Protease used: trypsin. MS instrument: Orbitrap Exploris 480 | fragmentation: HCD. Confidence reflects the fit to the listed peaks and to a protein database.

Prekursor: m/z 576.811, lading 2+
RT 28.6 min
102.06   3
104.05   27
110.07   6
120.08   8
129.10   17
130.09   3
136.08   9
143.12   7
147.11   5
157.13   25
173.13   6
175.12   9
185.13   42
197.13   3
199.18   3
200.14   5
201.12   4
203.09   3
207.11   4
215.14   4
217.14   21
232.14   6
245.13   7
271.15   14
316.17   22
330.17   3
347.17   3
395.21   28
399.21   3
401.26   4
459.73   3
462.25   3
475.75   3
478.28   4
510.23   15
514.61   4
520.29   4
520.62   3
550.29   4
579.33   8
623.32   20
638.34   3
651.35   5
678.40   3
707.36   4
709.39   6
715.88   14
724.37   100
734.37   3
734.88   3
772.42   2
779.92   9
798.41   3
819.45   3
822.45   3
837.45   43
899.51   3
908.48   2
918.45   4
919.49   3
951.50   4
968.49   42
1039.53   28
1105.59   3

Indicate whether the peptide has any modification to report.
No reportable modification.

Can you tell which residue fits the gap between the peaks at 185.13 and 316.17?
A gap of 131.04 fits methionine (M), residue mass 131.04.

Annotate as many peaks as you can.
y1 = 175.12; y2 = 232.14; y3 = 395.21; y4 = 510.23; y5 = 623.32; y6 = 724.37; y7 = 837.45; y8 = 968.49; y9 = 1039.53; b2 = 185.13; b3 = 316.17; y7-H2O = 819.45; y8-H2O 2+ = 475.75; a2 = 157.13; int(IT-H2O) = 197.13; int(AM) = 203.09; int(IT) = 215.14; int(MI-CO) = 217.14; int(MI) = 245.13; int(TLD) = 330.17; Imm-M = 104.05; Imm-Y = 136.08

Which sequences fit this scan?
IAMITLDYGR
ID confidence: 0.99

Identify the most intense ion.
m/z: 724.37 | Ion: y6 | Description: the last 6 residues (TLDYGR), charge 1+